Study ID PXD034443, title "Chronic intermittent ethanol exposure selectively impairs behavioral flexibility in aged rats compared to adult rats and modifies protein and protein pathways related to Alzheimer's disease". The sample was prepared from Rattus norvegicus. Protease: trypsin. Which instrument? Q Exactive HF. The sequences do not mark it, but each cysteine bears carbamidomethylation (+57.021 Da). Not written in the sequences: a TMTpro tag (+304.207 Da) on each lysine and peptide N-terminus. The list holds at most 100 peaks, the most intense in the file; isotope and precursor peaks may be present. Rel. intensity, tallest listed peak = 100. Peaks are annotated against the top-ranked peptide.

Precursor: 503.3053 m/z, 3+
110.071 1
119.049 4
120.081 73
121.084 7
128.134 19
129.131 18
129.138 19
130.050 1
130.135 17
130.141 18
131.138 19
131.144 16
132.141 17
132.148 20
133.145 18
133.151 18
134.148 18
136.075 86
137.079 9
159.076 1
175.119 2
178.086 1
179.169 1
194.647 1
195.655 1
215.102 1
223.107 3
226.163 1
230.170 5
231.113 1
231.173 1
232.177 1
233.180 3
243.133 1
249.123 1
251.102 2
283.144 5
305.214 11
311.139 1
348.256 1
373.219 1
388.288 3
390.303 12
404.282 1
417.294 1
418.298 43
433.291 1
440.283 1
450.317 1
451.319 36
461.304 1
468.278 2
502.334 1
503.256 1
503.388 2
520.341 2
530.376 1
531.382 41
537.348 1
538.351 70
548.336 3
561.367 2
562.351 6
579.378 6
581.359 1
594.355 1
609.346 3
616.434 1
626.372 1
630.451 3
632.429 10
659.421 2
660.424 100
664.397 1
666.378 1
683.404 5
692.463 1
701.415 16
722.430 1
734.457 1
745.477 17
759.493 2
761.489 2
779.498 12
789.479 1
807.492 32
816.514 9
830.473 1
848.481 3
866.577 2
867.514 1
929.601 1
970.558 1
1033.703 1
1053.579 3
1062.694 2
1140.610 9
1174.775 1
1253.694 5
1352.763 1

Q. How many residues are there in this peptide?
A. Residues: 7.

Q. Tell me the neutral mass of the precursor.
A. By the relation M = (m/z − 1.00728) × 3, M is 1506.894 Da.

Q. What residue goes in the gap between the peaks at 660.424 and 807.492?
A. A residue mass of 147.068, that of phenylalanine (F), matches the observed gap of 147.068.

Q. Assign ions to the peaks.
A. 451.319: y1 +K | 226.163: y1²⁺ | 538.351: y2 +S | 701.415: y3 +Y | 848.481: y4 +F | 418.298: b1 +I | 531.382: b2 +L | 660.424: b3 +E | 807.492: b4 +F | 970.558: b5 +Y | 520.341: y2-H2O | 683.404: y3-H2O | 830.473: y4-H2O | 789.479: b4-H2O | 390.303: a1 | 632.429: a3 | 779.498: a4 | 223.107: int. YS-CO | 243.133: int. LE | 251.102: int. YS | 283.144: int. FY-CO | 311.139: int. FY | 120.081: immonium F | 136.075: immonium Y | 305.214: tag ion | 128.134: reporter | 129.131: reporter | 129.138: reporter | 130.135: reporter | 130.141: reporter | 131.138: reporter | 131.144: reporter | 132.141: reporter | 132.148: reporter | 133.145: reporter | 133.151: reporter | 134.148: reporter | 121.084: immonium F iso1 | 137.079: immonium Y iso1

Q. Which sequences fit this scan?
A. ILEFYSK (prob. 99%)
Probable co-eluting peptide: ILVDALQK (3+, m/z 503.33): 579.378: y2 | 630.451: b3 | 692.463: y3 | 745.477: b4 | 816.514: b5 | 929.601: b6